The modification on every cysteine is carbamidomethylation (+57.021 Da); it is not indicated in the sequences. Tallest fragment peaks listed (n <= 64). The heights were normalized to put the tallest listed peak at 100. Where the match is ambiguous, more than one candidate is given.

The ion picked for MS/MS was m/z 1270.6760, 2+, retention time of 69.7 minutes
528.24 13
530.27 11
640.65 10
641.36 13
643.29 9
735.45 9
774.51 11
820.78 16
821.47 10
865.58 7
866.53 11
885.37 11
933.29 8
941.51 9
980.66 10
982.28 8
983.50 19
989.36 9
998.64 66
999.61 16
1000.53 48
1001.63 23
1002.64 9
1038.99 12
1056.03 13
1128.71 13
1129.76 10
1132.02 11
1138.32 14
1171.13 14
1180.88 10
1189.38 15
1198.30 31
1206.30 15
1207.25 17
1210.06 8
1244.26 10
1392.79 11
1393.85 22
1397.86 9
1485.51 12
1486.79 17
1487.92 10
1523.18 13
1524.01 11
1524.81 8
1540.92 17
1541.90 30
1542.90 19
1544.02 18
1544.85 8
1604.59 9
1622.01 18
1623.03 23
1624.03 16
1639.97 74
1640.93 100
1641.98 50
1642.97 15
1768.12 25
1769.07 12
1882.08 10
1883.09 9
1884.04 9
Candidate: EAVMDINKPGPLFKPENGLLETK (prob. 99%)
Modified residues: none | Monoisotopic mass: 2539.3356 Da | Precursor error: +0.7 ppm | Explained intensity: 42% | Cleavages seen: 8 of 22 | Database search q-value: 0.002 | From protein: Vitamin K-dependent protein S (PROS1, P07225) | Position in protein: 402-424 | Protein's organism: Homo sapiens | Measured neutral mass: 2539.337 Da | Residues whose order the peaks leave open: A2-I6, G10-F13, P15-E16, N17-K23
Peak labels: 528.24: b5-18, 641.36: b6-18, 774.51: y7, 820.78: y15^2, 980.66: b9-18, 983.50: y9-17, 998.64: b9, 999.61: b9 M+1, 1000.53: y9, 1001.63: y9 M+1, 1128.71: y10, 1129.76: y10 M+1, 1206.30: y22^2, 1540.92: b14, 1542.90: y14, 1544.02: y14 M+1, 1622.01: y15-18, 1639.97: y15, 1768.12: y16, 1769.07: y16 M+1, 1882.08: y17, 1883.09: y17 M+1

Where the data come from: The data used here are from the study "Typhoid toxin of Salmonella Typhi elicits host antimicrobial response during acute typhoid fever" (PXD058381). The specimen is from Homo sapiens. Plasma immunodepleted of 14 abundant proteins (MARS-14), acetone precipitated, S-Trap trypsin digestion; nanoLC (125 min gradient, C18) on Orbitrap Elite, label-free quantification with MaxQuant. Cleaved with trypsin. Acquisition details: instrument LTQ Orbitrap Elite, fragmentation CID. The fragment scans are low resolution (about ±0.5 m/z).